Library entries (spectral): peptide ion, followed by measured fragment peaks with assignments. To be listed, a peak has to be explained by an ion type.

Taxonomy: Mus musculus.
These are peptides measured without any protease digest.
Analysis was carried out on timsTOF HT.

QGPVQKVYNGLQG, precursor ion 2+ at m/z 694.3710
204.098 [101] y2; 299.174 [138] y3-H2O; 364.196 [140] b4-H2O; 365.181 [259] b4-NH3; 382.212 [498] b4;
448.219 [239] int. YNGL; 488.249 [172] y5; 492.250 [141] b5-H2O; 493.238 [678] b5-NH3; 510.271 [225] b5;
527.769 [148] b10-NH3++; 583.817 [104] b11-H2O++; 584.314 [412] b11-NH3++; 592.825 [509] b11++; 601.831 [246] y11++;
620.361 [122] b6-H2O; 647.846 [104] b12-H2O++; 651.309 [100] y6; 685.367 [998] p-H2O++; 685.870 [999] p-NH3++;
720.408 [242] b7-NH3; 737.437 [252] b7; 878.475 [162] y8; 900.498 [107] b8; 901.500 [112] b8 isotope;
997.514 [101] b9-NH3; 1006.543 [101] y9; 1054.530 [112] b10-NH3; 1071.571 [116] b10
Certainty: 0.99